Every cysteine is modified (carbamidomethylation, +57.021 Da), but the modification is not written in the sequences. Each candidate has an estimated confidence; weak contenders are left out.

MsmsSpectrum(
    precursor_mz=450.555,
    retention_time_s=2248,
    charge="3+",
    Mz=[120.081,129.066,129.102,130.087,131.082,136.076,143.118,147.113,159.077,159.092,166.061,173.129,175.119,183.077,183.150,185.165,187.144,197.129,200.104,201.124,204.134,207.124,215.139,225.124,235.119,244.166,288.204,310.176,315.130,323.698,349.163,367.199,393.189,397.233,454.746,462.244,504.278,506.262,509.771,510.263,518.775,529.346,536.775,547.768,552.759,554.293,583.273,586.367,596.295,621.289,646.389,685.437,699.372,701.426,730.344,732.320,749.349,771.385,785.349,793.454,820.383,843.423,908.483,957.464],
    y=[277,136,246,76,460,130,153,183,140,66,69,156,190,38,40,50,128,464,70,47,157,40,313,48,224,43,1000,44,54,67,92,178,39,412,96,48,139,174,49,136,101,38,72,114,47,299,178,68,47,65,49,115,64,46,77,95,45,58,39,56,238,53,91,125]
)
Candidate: SAPHNLFSEYGK
Reliability: 99%
Molecular formula: C61H88N16O19; Theoretical neutral mass: 1348.6412 Da; Share of listed intensity explained: 30%; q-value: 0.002; Measured neutral mass: 1348.643 Da
Labelled peaks: 120.081 is immonium F, 129.102 is y1-H2O, 130.087 is y1-NH3, 131.082 is a2, 136.076 is immonium Y, 147.113 is y1, 159.077 is b2, 204.134 is y2, 349.163 is internal-PHN, 367.199 is y3, 393.189 is b4, 462.244 is internal-PHNL, 547.768 is y9++, 583.273 is y5, 596.295 is y10++, 730.344 is y6, 843.423 is y7, 957.464 is y8

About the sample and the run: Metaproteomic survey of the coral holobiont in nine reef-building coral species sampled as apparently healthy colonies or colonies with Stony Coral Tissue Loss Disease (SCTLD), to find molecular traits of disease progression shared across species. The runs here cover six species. Sample conditions: organism: Pseudodiploria clivosa; material: coral nubbin (tissue with skeleton). Enzymatic digestion was performed using trypsin. The mass spectrometer used for acquisition was Orbitrap Fusion Lumos.